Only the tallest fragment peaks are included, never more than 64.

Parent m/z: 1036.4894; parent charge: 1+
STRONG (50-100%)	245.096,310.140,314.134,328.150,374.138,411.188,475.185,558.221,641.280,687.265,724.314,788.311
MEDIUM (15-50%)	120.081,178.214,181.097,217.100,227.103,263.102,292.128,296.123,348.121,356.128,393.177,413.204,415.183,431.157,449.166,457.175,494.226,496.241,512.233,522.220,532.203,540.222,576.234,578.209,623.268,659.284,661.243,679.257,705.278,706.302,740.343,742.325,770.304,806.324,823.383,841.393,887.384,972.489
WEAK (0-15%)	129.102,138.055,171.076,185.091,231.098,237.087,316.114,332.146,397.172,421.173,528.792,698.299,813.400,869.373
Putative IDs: {"M(+15.99)PETTETVL": "near certain, 99%"}
Calculated mass: 1035.4794 Da; Mass error: +2.6 ppm; Matched intensity: 55%; Protein match: HLA class II histocompatibility antigen, DP alpha 1 chain (HLA-DPA1, P20036); Residues: 217-225; Protein's organism: Homo sapiens; Neutral mass: 1035.482 Da
Matched peaks:
245.096: b2
374.138: b3
475.185: b4
576.234: b5
705.278: b6
806.324: b7
181.097: b2-CH4SO
310.140: b3-CH4SO
411.188: b4-CH4SO
457.175: b4-H2O
512.233: b5-CH4SO
558.221: b5-H2O
641.280: b6-CH4SO
687.265: b6-H2O
742.325: b7-CH4SO
788.311: b7-H2O
841.393: b8-CH4SO
887.384: b8-H2O
217.100: a2
972.489: p-CH4SO
314.134: int. ETT-H2O
328.150: int. PET
332.146: int. ETT
659.284: int. PETTET

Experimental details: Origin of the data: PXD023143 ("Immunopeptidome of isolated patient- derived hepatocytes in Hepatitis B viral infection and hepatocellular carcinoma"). The sample comes from Homo sapiens. Sample conditions: extract: HLA-I bound peptides (immunoprecipitation). Prep note: protease digestion skipped. Instrument = Orbitrap Fusion Lumos; fragmentation = HCD.